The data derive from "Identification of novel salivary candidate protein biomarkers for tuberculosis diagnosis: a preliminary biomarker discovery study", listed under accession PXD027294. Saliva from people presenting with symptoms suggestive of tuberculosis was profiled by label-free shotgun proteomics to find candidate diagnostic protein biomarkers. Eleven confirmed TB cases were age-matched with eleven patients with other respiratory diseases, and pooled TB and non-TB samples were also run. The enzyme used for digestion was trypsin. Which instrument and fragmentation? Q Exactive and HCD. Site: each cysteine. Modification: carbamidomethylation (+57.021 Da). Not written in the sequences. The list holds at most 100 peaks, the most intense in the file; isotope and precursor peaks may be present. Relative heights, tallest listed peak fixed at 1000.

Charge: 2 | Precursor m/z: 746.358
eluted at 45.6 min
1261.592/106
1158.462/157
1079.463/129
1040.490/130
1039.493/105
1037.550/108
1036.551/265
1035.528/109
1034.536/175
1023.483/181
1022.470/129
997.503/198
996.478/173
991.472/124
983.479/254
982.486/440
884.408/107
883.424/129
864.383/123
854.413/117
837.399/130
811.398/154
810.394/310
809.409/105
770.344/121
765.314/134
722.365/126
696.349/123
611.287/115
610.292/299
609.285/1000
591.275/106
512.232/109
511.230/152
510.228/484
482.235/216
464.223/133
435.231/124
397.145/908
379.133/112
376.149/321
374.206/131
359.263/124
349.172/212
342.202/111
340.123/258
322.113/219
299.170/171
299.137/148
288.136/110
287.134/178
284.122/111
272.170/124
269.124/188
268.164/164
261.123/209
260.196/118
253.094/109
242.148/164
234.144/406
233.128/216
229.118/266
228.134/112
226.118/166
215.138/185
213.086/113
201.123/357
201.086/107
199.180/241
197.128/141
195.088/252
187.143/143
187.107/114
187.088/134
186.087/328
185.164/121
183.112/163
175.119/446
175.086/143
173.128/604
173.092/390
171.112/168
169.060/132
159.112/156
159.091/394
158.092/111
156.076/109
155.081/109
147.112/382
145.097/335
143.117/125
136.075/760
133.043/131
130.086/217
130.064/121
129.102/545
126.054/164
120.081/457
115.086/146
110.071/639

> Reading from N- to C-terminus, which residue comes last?
K = lysine.

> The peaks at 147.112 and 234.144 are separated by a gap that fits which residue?
The spacing comes out at 87.032. That corresponds to serine (S), residue mass 87.032.

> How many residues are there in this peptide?
Number of residues: 13.

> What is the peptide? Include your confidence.
1. SDHGLPYLPYDSK 99%

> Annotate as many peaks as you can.
609.285 = y5, 397.145 = b4, 136.075 = imm(Y), 110.071 = imm(H), 129.102 = y1-H2O, 510.228 = b5, 982.486 = y8, 234.144 = y2, 147.112 = y1, 376.149 = PYD internal, 610.292 = y5 isotope, 340.123 = b3, 322.113 = b3-H2O, 130.086 = y1-NH3, 482.235 = a5, 349.172 = y3, 268.164 = GLP internal, 511.230 = b5 isotope, 374.206 = LPY internal, 883.424 = b8, 722.365 = y6, 770.344 = b7, 379.133 = b4-H2O, 512.232 = b5 2nd isotope, 591.275 = y5-H2O

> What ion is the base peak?
The peak at m/z 609.285 is the ion y5, which here means the last 5 residues (PYDSK), charge 1+.

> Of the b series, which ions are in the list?
b3, b4, b5, b7 and b8.